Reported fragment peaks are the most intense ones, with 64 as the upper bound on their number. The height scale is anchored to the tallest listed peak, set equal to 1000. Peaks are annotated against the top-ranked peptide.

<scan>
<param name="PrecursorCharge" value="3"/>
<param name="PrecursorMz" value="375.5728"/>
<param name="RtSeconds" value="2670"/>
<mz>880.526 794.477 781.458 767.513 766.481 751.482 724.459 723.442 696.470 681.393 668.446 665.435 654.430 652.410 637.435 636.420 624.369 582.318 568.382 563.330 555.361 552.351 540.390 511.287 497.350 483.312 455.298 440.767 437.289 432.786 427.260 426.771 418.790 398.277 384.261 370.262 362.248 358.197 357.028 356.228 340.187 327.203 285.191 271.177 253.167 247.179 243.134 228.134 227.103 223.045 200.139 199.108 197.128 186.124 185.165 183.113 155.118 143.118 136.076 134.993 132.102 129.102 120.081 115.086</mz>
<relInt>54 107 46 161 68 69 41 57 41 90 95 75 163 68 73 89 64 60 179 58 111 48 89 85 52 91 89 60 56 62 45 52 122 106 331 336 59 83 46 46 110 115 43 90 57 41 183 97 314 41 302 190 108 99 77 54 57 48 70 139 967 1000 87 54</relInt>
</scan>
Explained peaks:
- y1, 132.102
- b2-NH3, 183.113
- b2, 200.139
- int(AVG), 228.134
- y2-H2O, 243.134
- b3-H2O, 253.167
- b3, 271.177
- int(VGK), 285.191
- y3-H2O, 340.187
- int(KAVG), 356.228
- y3, 358.197
- b8++, 384.261
- int(GKVI), 398.277
- b9++, 432.786
- b6, 555.361
- b7-H2O, 636.420
- b7, 654.430
- b8, 767.513
Candidate peptides:
1. AKAVGKVIPEL 0.50
2. AKAVGKVLPEL 0.50
The sequence fits with Ile and with Leu.

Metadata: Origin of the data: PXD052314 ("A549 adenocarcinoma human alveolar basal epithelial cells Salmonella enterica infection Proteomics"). The study's record names Escherichia coli and Homo sapiens. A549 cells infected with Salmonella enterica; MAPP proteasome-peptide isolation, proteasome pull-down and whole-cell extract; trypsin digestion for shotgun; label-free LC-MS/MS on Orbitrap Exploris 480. Sample conditions: strain: A549; material: cells. Protease: none. Run on Orbitrap Exploris 480, fragmented with HCD.